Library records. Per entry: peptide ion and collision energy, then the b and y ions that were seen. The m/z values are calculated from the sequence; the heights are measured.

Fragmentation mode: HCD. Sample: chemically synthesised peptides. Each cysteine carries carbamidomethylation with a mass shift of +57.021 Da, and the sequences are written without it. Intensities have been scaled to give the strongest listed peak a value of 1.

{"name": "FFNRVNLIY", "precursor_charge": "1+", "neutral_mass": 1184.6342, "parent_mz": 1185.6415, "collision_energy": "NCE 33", "moz": [295.144, 409.187, 565.288, 664.357, 777.462, 778.399, 891.484, 1004.568], "rel": [0.282, 0.176, 0.769, 0.178, 0.161, 0.326, 0.653, 1.000], "ion": ["b2", "b3", "b4", "b5", "y6", "b6", "b7", "b8"]}

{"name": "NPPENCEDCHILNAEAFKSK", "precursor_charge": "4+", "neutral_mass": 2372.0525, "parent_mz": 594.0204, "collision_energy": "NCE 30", "moz": [147.113, 212.103, 234.145, 255.158, 290.676, 309.156, 355.198, 362.240, 390.716, 419.903, 438.198, 447.738, 473.247, 504.280, 509.308, 511.589, 552.241, 560.822, 580.345, 607.947, 627.219, 629.351, 645.961, 683.761, 688.975, 709.388, 721.326, 740.303, 753.677, 766.880, 780.425, 797.325, 831.401, 832.843, 894.468, 911.417, 968.438, 1007.552, 1032.959, 1120.636], "rel": [0.071, 0.200, 0.128, 0.032, 0.129, 0.030, 0.036, 0.104, 0.058, 0.026, 0.038, 0.035, 0.090, 0.029, 0.252, 0.020, 0.021, 0.056, 0.590, 0.050, 0.086, 0.041, 0.018, 0.071, 0.040, 0.249, 1.000, 0.179, 0.075, 0.066, 0.076, 0.072, 0.034, 0.041, 0.092, 0.041, 0.081, 0.101, 0.037, 0.020], "ion": ["y1", "b2", "y2", "y4++", "y5++", "b3", "y6++", "y3", "y7++", "y11+++", "b4", "y8++", "y12+++", "y9++", "y4", "y13+++", "b5", "y10++", "y5", "y15+++", "b10++", "y11++", "y16+++", "b11++", "y17+++", "y6", "y18+++", "b12++", "y19+++", "y13++", "y7", "b13++", "y14++", "b14++", "y8", "y15++", "y16++", "y9", "y17++", "y10"]}

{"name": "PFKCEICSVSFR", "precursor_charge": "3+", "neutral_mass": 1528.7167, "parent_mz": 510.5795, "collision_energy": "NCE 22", "moz": [175.119, 245.128, 254.648, 267.131, 298.164, 322.187, 331.652, 373.223, 378.179, 388.194, 409.219, 434.721, 468.209, 508.288, 511.725, 533.254, 561.260, 579.258, 595.320, 604.776, 643.305, 662.297, 716.839, 755.350, 775.381, 868.435, 935.411, 997.477, 1022.443, 1157.508], "rel": [0.052, 0.128, 0.030, 0.013, 0.046, 0.073, 0.095, 0.055, 0.393, 0.754, 0.689, 0.104, 0.487, 0.381, 0.190, 0.033, 0.136, 0.041, 1.000, 0.029, 0.585, 0.138, 0.663, 0.741, 0.133, 0.041, 0.025, 0.016, 0.014, 0.022], "ion": ["y1", "b2", "y4++", "b4++", "y5++", "y2", "b5++", "b3", "y6++", "b6++", "y3", "y7++", "b7++", "y4", "b8++", "b4", "b9++", "y9++", "y5", "b10++", "y10++", "b5", "y11++", "y6", "b6", "y7", "b7", "y8", "b8", "y9"]}

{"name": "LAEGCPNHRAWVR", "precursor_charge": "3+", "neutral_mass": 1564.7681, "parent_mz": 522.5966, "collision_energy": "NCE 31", "moz": [175.119, 185.128, 274.187, 314.171, 344.206, 371.193, 412.736, 460.267, 469.757, 518.283, 531.223, 531.304, 598.299, 626.809, 691.331, 696.336, 726.849], "rel": [0.049, 0.208, 0.003, 0.014, 0.008, 0.003, 0.011, 0.003, 0.007, 0.193, 0.002, 0.012, 0.064, 0.516, 1.000, 0.007, 0.727], "ion": ["y1", "b2", "y2", "b3", "y5++", "b4", "y6++", "y3", "y7++", "y8++", "b5", "y4", "y9++", "y10++", "y11++", "b12++", "y12++"]}

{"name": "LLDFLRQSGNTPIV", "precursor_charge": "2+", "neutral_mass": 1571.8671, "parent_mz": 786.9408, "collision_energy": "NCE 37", "moz": [118.086, 227.175, 231.170, 328.223, 342.202, 429.271, 489.271, 572.809, 602.355, 623.333, 671.859, 758.456, 971.527, 973.547, 1030.568, 1084.611, 1144.611, 1231.679, 1245.659, 1346.706], "rel": [0.029, 0.478, 0.318, 1.000, 0.481, 0.100, 0.177, 0.031, 0.050, 0.077, 0.018, 0.257, 0.130, 0.144, 0.209, 0.090, 0.592, 0.071, 0.546, 0.137], "ion": ["y1", "b2", "y2", "y3", "b3", "y4", "b4", "b10++", "b5", "b11++", "b12++", "b6", "y9", "b8", "b9", "y10", "b10", "y11", "b11", "y12"]}

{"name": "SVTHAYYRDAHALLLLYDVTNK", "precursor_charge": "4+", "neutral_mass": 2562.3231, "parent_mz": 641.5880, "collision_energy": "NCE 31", "moz": [147.113, 187.108, 231.140, 261.156, 288.155, 362.203, 370.185, 425.214, 426.727, 434.539, 458.218, 461.272, 483.269, 495.913, 496.251, 533.607, 547.257, 571.302, 576.299, 582.775, 635.679, 651.305, 659.315, 686.823, 701.693, 739.362, 743.365, 759.399, 768.399, 793.081, 799.907, 852.446, 856.449, 912.991, 965.530, 1052.036, 1078.614, 1093.506, 1164.543], "rel": [0.051, 0.094, 0.008, 0.171, 0.015, 0.254, 0.088, 0.071, 0.058, 0.197, 0.425, 0.241, 0.010, 0.496, 0.487, 0.386, 0.021, 0.087, 0.410, 0.049, 0.025, 0.494, 0.013, 0.930, 0.024, 0.853, 1.000, 0.025, 0.024, 0.058, 0.766, 0.492, 0.259, 0.039, 0.186, 0.015, 0.073, 0.020, 0.022], "ion": ["y1", "b2", "y4++", "y2", "b3", "y3", "y6++", "b4", "y7++", "b11+++", "b12+++", "y4", "y8++", "b13+++", "b5", "b14+++", "b9++", "b15+++", "y5", "b10++", "y16+++", "b11++", "b6", "b12++", "b18+++", "y6", "b13++", "y19+++", "b20+++", "y20+++", "b14++", "y7", "b15++", "b16++", "y8", "b18++", "y9", "b9", "b10"]}

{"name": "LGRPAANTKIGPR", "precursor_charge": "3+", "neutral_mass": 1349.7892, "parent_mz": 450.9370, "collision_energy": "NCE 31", "moz": [171.113, 175.119, 221.642, 248.156, 272.172, 283.674, 285.690, 327.214, 329.193, 336.214, 340.696, 391.219, 393.235, 428.754, 442.277, 455.267, 464.272, 495.304, 512.799, 540.320, 566.341, 570.372, 588.846, 590.849, 619.360, 671.420, 680.384, 781.432, 785.463, 856.500, 909.526, 1024.590], "rel": [0.013, 0.101, 0.014, 0.011, 0.041, 0.020, 0.060, 0.095, 0.472, 0.056, 0.049, 0.036, 0.022, 0.015, 1.000, 0.032, 0.012, 0.044, 0.086, 0.014, 0.144, 0.172, 0.006, 0.005, 0.066, 0.049, 0.195, 0.131, 0.015, 0.006, 0.023, 0.005], "ion": ["b2", "y1", "y4++", "b5++", "y2", "b6++", "y5++", "b3", "y3", "y6++", "b7++", "b8++", "y7++", "y8++", "y4", "b9++", "y9++", "b5", "y10++", "b11++", "b6", "y5", "b12++", "y11++", "y12++", "y6", "b7", "b8", "y7", "y8", "b9", "y10"]}